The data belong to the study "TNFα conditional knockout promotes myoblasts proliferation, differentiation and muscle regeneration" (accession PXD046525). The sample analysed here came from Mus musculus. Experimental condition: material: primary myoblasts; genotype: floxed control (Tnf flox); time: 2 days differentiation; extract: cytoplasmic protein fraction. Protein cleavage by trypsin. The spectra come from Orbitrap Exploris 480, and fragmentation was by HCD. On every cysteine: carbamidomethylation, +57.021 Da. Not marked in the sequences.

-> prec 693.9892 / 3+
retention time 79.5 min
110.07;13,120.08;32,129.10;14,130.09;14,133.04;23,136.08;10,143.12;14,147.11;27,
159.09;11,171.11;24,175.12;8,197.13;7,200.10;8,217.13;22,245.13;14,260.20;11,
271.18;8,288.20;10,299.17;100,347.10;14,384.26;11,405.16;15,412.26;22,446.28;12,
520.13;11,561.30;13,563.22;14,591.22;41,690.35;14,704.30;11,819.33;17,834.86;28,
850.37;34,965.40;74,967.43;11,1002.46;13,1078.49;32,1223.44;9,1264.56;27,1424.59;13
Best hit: VAQIPFCGEIDCEDWIK 99%
PTMs: only the fixed ones | Chemical formula: C92H138N22O29S2 | Theoretical neutral mass: 2078.9441 Da | Share of listed intensity explained: 85% | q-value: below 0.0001 | Protein match: Bifunctional glutamate/proline--tRNA ligase (Eprs1, Q8CGC7) | Residues: 1442-1458 | Organism: Mus musculus | Neutral mass: 2078.946 Da
Ions assigned: 147.11 (y1+), 260.20 (y2+), 446.28 (y3+), 561.30 (y4+), 690.35 (y5+), 850.37 (y6+), 965.40 (y7+), 1078.49 (y8+), 1264.56 (y10+), 1424.59 (y11+), 834.86 (y13++), 171.11 (b2+), 299.17 (b3+), 412.26 (b4+), 1002.46 (b9+), 129.10 (y1-H2O+), 130.09 (y1-NH3+), 143.12 (a2+), 271.18 (a3+), 200.10 (int. AQ), 217.13 (int. PF-CO), 245.13 (int. PF), 347.10 (int. CGE), 405.16 (int. PFC), 520.13 (int. DCED), 591.22 (int. PFCGE), 120.08 (imm F), 133.04 (imm C(cam)), 159.09 (imm W)